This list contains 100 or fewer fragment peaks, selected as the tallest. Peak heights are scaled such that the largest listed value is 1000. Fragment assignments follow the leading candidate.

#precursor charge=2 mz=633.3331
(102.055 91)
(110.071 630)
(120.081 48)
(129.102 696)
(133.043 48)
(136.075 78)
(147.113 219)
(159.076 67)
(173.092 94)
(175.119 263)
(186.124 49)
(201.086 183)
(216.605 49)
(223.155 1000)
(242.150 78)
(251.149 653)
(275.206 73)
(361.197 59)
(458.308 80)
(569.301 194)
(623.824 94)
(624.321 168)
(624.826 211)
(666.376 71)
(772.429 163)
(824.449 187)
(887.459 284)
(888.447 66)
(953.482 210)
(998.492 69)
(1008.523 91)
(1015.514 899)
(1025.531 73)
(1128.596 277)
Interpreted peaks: 175.119 y1 +R; 458.308 y4 +LAV; 772.429 y7 +NAE; 887.459 y8 +D; 1015.514 y9 +Q; 1128.596 y10 +I; 251.149 b2 +HI; 998.492 y9-17; 361.197 b3-18; 223.155 a2; 624.321 p-18^2; 173.092 int. AE-28; 201.086 int. AE; 242.150 int. IQ; 102.055 E immonium; 110.071 H immonium; 624.826 p-18^2 isotope
Ranked matches:
#1 HIQDNAELAVR - high
Modified residues: none
Calculated mass: 1264.6524 Da
Error: -0.6 ppm
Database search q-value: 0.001
Source protein: 5-oxoprolinase (A0A7M7Q4H5)
Position in protein: 956-966
Organism: Nasonia vitripennis
Order not fixed by the main ion series: N5-E7, L8-V10

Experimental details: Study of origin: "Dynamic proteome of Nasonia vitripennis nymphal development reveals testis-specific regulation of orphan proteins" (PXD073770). Sample origin: Nasonia vitripennis. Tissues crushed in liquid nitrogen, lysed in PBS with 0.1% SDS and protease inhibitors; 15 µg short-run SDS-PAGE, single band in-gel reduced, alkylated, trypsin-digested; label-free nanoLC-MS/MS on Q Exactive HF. Proteins were proteolysed with trypsin. Mass spectrometer: Q Exactive HF.